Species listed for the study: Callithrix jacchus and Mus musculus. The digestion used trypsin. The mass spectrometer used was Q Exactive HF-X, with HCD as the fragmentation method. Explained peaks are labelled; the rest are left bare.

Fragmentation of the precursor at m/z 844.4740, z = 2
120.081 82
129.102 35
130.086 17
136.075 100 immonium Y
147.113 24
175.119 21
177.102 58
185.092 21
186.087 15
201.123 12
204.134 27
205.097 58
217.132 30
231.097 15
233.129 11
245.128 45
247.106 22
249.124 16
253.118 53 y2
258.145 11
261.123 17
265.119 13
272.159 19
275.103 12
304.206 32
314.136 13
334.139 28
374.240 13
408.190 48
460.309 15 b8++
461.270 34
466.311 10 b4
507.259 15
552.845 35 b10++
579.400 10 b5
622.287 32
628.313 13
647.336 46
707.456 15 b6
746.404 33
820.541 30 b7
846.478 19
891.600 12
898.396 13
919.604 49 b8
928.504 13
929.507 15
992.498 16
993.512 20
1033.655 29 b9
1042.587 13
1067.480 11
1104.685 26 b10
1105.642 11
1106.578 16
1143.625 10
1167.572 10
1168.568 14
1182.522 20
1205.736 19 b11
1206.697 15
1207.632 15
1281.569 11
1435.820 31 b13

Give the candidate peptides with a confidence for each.
RPLVLQLVNATTEYA - 99%

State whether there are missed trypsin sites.
No.

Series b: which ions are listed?
b4, b5, b6, b7, b8, b9, b10, b11 and b13.

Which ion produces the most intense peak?
Ion immonium Y is the peak at m/z 136.075: the immonium ion of tyrosine.

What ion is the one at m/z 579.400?
Peak at m/z 579.400, assigned b5: the first 5 residues (RPLVL), charge 1+.